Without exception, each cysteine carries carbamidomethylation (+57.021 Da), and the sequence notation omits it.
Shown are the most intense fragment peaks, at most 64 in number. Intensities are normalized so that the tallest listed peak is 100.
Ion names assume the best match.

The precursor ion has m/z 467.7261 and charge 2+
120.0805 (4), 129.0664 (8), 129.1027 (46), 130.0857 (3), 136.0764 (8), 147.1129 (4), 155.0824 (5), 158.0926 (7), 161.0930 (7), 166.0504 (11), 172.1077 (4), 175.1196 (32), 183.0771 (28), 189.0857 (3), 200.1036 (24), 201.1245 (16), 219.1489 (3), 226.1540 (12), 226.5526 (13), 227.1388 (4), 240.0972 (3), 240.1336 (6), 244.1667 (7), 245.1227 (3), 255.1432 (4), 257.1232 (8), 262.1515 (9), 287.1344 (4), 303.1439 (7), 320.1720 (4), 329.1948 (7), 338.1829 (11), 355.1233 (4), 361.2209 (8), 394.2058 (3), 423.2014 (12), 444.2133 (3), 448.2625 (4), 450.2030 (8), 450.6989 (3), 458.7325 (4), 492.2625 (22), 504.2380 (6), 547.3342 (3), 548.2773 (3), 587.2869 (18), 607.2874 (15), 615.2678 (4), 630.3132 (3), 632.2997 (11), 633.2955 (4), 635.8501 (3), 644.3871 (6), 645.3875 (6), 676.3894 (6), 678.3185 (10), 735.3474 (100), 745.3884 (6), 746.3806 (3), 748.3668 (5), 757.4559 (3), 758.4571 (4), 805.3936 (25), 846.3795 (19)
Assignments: y(1)+ +R = 175.12; y(2)+ +S = 262.15; y(3)+ +V = 361.22; y(4)+ +M = 492.26; y(5)+ +D = 607.29; y(6)+ +A = 678.32; y(7)+ +G = 735.35; b(2)+ +AQ = 200.10; b(3)+ +G = 257.12; y(1)-NH3+ = 158.09; y(2)-NH3+ = 245.12; y(8)-NH3+ = 846.38; y(8)-H2O++ = 423.20; b(2)-NH3+ = 183.08; b(3)-NH3+ = 240.10; a(2)+ = 172.11; internal-GA = 129.07
Shortlist:
- AQGADMVSR [firm]
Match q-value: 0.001
Protein's organism: Fervidobacterium pennivorans
Measured neutral mass: 933.438 Da

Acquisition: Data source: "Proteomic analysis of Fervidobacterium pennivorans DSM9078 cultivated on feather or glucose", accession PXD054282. Taxon: Fervidobacterium pennivorans DSM 9078. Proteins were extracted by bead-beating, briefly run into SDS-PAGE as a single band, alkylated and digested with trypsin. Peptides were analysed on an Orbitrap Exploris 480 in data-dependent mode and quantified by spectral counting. Recorded for this sample: strain: DSM 9078; genome: CP003260. The enzyme used for digestion was trypsin. MS instrument: Orbitrap Exploris 480.